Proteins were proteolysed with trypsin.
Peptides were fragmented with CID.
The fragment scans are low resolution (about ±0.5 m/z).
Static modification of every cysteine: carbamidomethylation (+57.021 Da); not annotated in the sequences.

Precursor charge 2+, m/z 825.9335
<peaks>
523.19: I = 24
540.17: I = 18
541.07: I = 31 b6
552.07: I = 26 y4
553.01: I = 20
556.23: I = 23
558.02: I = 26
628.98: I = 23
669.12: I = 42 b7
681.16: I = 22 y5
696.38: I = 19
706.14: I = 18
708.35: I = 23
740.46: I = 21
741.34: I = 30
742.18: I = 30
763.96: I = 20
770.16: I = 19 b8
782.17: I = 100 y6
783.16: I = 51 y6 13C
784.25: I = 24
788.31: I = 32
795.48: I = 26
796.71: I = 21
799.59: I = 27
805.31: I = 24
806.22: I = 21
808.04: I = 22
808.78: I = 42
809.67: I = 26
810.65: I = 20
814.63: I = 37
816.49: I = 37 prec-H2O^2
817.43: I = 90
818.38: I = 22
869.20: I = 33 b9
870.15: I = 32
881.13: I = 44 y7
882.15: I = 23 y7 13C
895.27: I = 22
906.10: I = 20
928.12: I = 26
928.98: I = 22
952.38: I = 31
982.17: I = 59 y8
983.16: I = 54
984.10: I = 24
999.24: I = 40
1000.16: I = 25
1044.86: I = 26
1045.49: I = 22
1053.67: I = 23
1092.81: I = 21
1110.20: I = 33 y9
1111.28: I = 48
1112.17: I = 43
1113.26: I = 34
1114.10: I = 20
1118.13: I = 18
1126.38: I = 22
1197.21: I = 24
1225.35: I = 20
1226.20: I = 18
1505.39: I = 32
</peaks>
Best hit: GLAADLQTVTEEYIK [99%]
Elemental formula: C73H119N17O26 | Calculated mass: 1649.8512 Da | Share of listed intensity explained: 27% | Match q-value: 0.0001 | Residues whose order the peaks leave open: G1-L6, E12-K15